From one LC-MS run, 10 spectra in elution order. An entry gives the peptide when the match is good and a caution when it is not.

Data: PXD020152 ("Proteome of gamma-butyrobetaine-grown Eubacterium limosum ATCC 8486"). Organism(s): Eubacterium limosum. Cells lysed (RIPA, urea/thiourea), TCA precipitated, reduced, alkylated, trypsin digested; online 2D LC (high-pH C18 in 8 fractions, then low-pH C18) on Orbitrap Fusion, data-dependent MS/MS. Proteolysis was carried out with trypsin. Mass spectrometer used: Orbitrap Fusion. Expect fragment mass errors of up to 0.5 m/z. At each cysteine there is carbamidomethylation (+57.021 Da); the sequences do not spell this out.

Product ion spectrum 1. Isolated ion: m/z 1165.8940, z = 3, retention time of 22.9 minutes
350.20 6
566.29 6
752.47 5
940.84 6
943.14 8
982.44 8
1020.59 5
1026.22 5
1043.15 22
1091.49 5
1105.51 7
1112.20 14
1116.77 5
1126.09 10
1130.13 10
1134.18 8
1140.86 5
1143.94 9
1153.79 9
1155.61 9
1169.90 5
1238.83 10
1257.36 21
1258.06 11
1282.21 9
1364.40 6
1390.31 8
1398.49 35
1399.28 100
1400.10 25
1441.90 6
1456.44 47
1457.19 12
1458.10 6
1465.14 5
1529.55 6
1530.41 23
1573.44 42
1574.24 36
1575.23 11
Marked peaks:
| m/z | ion |
|---|---|
| 943.14 | y17++ |
| 1043.15 | y19++ |
| 1257.36 | y23++ |
| 1398.49 | y26++ |
| 1456.44 | y27++ |
| 1529.55 | y28++ |
| 1573.44 | y29++ |
| 350.20 | b2 |
| 982.44 | b8 |
| 1441.90 | b26++ |
| 1134.18 | y21-H2O++ |
| 566.29 | b4-H2O |
| 1364.40 | b25-H2O++ |
Match: YWSFDPSVDITVTVGDNVAEMDGFVHDIIPR as its M+1 isotope
Estimated confidence: 90%
Next best: none

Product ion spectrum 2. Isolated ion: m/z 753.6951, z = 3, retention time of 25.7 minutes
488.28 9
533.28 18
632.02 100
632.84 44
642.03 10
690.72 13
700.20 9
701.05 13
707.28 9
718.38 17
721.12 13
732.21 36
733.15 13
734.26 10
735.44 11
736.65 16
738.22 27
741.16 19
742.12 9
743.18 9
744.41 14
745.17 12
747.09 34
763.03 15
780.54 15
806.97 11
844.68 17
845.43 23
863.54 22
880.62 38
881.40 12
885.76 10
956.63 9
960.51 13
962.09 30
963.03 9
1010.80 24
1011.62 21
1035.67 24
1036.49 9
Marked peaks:
| m/z | ion |
|---|---|
| 533.28 | y5 |
| 780.54 | y16++ |
| 880.62 | y18++ |
| 962.09 | y19++ |
| 1035.67 | y20++ |
| 743.18 | b15++ |
| 806.97 | b16++ |
| 863.54 | b17++ |
| 956.63 | b19++ |
Match: TSFYAESGGQVGDKGQIVSGDR as its M+1 isotope
Estimated confidence: 90%
Next best: none

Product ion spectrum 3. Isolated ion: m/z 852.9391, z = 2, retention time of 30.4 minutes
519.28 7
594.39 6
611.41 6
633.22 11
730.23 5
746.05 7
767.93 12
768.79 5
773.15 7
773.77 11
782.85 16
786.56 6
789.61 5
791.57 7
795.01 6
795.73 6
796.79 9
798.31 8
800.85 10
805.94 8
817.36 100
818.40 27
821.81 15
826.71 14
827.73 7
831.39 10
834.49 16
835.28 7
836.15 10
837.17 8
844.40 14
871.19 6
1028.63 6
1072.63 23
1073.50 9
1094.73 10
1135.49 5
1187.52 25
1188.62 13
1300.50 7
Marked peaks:
| m/z | ion |
|---|---|
| 611.41 | y5 |
| 1072.63 | y9 |
| 1187.52 | y10 |
| 1300.50 | y11 |
| 767.93 | y13++ |
| 817.36 | y14++ |
| 633.22 | b6 |
| 1094.73 | b10 |
| 834.49 | y7-H2O |
| 1073.50 | y9 isotope |
| 1188.62 | y10 isotope |
Match: AVSFIN[+0.9840]GYLQGHEIR
Estimated confidence: 85%
Next best: none of these - 15%

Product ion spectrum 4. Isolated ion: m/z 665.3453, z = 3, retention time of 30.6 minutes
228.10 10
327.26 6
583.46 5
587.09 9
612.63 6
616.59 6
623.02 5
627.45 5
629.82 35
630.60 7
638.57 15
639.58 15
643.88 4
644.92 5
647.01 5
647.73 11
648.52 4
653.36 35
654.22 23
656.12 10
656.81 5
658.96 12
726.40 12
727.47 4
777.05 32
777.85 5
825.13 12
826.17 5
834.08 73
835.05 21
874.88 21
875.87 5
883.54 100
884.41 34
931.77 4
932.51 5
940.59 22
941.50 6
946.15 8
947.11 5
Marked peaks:
| m/z | ion |
|---|---|
| 726.40 | y12++ |
| 777.05 | y13++ |
| 834.08 | y14++ |
| 883.54 | y15++ |
| 940.59 | y16++ |
| 627.45 | y16+++ |
| 228.10 | b2 |
| 327.26 | b3 |
| 825.13 | y14-H2O++ |
| 874.88 | y15-H2O++ or y15-NH3++ |
| 658.96 | prec-H2O+++ |
Match: INVNTECQLVFAEATRK as its M+1 isotope
Estimated confidence: 90%
Next best: none

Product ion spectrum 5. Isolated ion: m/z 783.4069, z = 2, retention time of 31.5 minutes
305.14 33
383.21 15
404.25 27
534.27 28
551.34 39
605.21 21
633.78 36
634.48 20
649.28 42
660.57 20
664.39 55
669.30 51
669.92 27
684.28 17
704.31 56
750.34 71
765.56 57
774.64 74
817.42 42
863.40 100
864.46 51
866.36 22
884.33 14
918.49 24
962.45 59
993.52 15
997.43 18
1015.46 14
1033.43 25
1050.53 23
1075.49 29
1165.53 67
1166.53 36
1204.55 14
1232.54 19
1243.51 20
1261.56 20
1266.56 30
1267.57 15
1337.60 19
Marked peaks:
| m/z | ion |
|---|---|
| 305.14 | y3 |
| 404.25 | y4 |
| 551.34 | y5 |
| 664.39 | y6 |
| 864.46 | y8 |
| 993.52 | y9 |
| 1050.53 | y10 |
| 1165.53 | y11 |
| 1266.56 | y12 |
| 633.78 | y12++ |
| 1337.60 | y13 |
| 669.30 | y13++ |
| 1015.46 | b10 |
| 1261.56 | b12 |
| 534.27 | y5-NH3 |
| 1033.43 | y10-NH3 |
| 383.21 | b4-H2O |
| 684.28 | b7-H2O |
| 884.33 | b9-H2O |
| 997.43 | b10-H2O |
| 1243.51 | b12-H2O |
| 774.64 | prec-H2O++ |
| 1166.53 | y11 isotope |
| 1267.57 | y12 isotope |
Match: EVATN[+0.9840]GESILFVGTK
Estimated confidence: 99%
Next best: none

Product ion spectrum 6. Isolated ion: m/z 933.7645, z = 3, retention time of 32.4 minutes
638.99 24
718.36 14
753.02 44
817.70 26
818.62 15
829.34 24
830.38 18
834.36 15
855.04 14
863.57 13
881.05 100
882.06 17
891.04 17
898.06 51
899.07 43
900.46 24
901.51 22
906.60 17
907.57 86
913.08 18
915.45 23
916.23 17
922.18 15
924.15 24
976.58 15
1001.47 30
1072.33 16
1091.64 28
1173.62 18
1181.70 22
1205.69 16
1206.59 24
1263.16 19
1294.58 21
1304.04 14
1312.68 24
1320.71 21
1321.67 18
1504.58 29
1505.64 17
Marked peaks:
| m/z | ion |
|---|---|
| 829.34 | y6 |
| 900.46 | y7 |
| 1001.47 | y8 |
| 1173.62 | y10 |
| 1320.71 | y11 |
| 1504.58 | y13 |
| 753.02 | y13++ |
| 834.36 | y14++ |
| 1294.58 | b11 |
| 1181.70 | b21++ |
| 1263.16 | b22++ |
| 1312.68 | b23++ |
| 855.04 | b15-H2O++ |
| 915.45 | a8 |
| 1321.67 | y11 isotope |
| 1505.64 | y13 isotope |
Match: NHTFDNTLSTYPSFTATADNYYVR as its M+1 isotope
Estimated confidence: 99%
Next best: none

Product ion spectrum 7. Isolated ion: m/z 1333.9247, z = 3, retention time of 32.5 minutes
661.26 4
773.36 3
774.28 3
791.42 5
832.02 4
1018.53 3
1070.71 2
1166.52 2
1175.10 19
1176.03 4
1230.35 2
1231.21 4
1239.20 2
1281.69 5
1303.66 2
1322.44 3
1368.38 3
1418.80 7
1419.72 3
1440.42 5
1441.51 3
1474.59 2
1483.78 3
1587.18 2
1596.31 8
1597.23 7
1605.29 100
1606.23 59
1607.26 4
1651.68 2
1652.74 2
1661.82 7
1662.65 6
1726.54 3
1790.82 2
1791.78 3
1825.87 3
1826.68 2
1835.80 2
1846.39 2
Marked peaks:
| m/z | ion |
|---|---|
| 832.02 | y15++ |
| 1175.10 | y21++ |
| 1239.20 | y22++ |
| 1418.80 | y25++ |
| 1605.29 | y28++ |
| 1661.82 | y29++ |
| 1726.54 | y30++ |
| 1790.82 | y31++ |
| 791.42 | b6 |
| 1651.68 | b13 |
| 1596.31 | y28-H2O++ |
| 1652.74 | y29-H2O++ |
| 661.26 | b5-NH3 |
| 773.36 | b6-H2O |
| 774.28 | b6-NH3 |
| 1825.87 | b31-H2O++ |
Match: QYQEEIPFETEEQPTDELMTGEEEEVQKGEN[+0.9840]GQK
Estimated confidence: 65%
Next best: none of these - 35%

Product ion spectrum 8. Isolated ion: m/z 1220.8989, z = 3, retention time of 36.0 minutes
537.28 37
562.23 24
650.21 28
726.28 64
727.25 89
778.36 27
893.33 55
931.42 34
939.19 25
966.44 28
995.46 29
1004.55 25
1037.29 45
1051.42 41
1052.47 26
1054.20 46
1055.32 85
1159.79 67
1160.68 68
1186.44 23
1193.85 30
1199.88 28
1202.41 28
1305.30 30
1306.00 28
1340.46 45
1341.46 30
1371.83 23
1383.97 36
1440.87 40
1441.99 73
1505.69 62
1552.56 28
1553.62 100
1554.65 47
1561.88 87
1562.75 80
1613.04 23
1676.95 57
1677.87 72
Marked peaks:
| m/z | ion |
|---|---|
| 537.28 | y4 |
| 650.21 | y5 |
| 778.36 | y7 |
| 893.33 | y8 |
| 1051.42 | y10 |
| 1340.46 | y12 |
| 1553.62 | y14 |
| 1371.83 | y25++ |
| 1159.79 | b21++ |
| 1383.97 | b25++ |
| 1440.87 | b26++ |
| 1561.88 | b29++ |
| 1676.95 | b31++ |
| 1552.56 | b29-H2O++ |
| 995.46 | b18-NH3++ or b18-H2O++ |
| 1052.47 | y10 isotope |
| 1341.46 | y12 isotope |
| 1554.65 | y14 isotope |
Match: IFEVIDAEPEKDDGYATLVNVCESADGALTECK as its M+2 isotope
Estimated confidence: 70%
Next best: IFEVIDAEPEKDDGYATLVN[+0.9840]VCESADGALTECK as its M+1 isotope - 20%
Either deamidation, or the instrument picked a heavier isotope.

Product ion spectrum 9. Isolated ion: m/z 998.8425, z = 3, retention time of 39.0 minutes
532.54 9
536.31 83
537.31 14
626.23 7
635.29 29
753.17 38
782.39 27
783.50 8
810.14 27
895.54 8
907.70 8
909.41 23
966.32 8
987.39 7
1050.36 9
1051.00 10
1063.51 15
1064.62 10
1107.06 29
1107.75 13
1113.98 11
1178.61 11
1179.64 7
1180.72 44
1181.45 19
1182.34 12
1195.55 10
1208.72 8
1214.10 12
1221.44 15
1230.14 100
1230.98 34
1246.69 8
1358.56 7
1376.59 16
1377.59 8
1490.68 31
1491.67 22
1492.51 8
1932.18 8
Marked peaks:
| m/z | ion |
|---|---|
| 536.31 | y4 |
| 635.29 | y5 |
| 782.39 | y6 |
| 895.54 | y7 |
| 1063.51 | y9 |
| 532.54 | y9++ |
| 1178.61 | y10 |
| 753.17 | y13++ |
| 810.14 | y14++ |
| 1113.98 | y19++ |
| 1376.59 | b13 |
| 1490.68 | b14 |
| 909.41 | b17++ |
| 1051.00 | b20++ |
| 1107.06 | b21++ |
| 1180.72 | b22++ |
| 1230.14 | b23++ |
| 1195.55 | b12-H2O |
| 1358.56 | b13-H2O |
| 537.31 | y4 isotope |
| 783.50 | y6 isotope |
| 1064.62 | y9 isotope |
| 1179.64 | y10 isotope |
| 1377.59 | b13 isotope |
| 1491.67 | b14 isotope |
Match: TVGILN[+0.9840]GIDETVYNPQTDPALFVPYTR
Estimated confidence: 65%
Next best: none of these - 35%

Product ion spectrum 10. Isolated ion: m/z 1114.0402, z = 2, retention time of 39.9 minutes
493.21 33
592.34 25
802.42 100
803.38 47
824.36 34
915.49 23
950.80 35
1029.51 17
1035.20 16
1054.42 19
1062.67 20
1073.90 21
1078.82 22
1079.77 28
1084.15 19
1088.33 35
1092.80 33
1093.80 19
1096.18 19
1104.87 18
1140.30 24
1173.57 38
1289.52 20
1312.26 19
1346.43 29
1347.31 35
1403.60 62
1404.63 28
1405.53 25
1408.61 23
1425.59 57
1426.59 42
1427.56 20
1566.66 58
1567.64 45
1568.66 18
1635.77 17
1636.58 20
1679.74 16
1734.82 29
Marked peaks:
| m/z | ion |
|---|---|
| 493.21 | y3 |
| 592.34 | y4 |
| 802.42 | y6 |
| 915.49 | y7 |
| 1029.51 | y8 |
| 1173.57 | y10 |
| 1403.60 | y12 |
| 1566.66 | y13 |
| 1679.74 | y14 |
| 1035.20 | y17++ |
| 824.36 | b7 |
| 1054.42 | b9 |
| 1425.59 | b13 |
| 1635.77 | b15 |
| 1734.82 | b16 |
| 1408.61 | b13-NH3 |
| 1104.87 | prec-H2O++ |
| 803.38 | y6 isotope |
| 1404.63 | y12 isotope |
| 1426.59 | b13 isotope |
| 1567.64 | y13 isotope |
| 1636.58 | b15 isotope |
Match: TGLFEIYN[+0.9840]DGSNLPIVCWK
Estimated confidence: 75%
Next best: none of these - 25%